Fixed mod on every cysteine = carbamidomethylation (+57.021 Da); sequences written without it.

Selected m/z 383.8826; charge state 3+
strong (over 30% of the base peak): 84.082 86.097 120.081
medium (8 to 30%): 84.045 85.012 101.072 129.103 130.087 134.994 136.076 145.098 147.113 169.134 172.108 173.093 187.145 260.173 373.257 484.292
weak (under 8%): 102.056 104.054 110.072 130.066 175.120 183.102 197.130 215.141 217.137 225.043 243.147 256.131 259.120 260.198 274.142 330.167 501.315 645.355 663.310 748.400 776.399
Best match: TATIDFQLAR[Methyl]
Chance of being right: 85%
Modified residues: methylation on R10 | Chemical formula: C51H84N14O16 | Precursor error: +6.1 ppm | Explained intensity: 56% | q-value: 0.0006 | Measured neutral mass: 1148.626 Da | Order taken from the database: T1-A2, I4-F6, A9-R10
Ions assigned:
y(2): 260.173
y(3): 373.257
y(4): 501.315
b(2): 173.093
b(3): 274.142
y(1)-NH3: 172.108
y(2)-NH3: 243.147
y(4)-NH3: 484.292
b(3)-H2O: 256.131
a(2): 145.098
internal TI-CO: 187.145
internal TI-H2O: 197.130
internal TI: 215.141
internal TID: 330.167
imm Q-NH3: 84.045
imm L/I: 86.097
imm Q: 101.072
imm F: 120.081

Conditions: The study covers Candidatus Kuenenia stuttgartensis and Candidatus Brocadia sapporoensis. Experimental condition: material: enrichment culture biomass. The proteins had been digested by trypsin. Acquisition details: instrument Q Exactive, fragmentation HCD.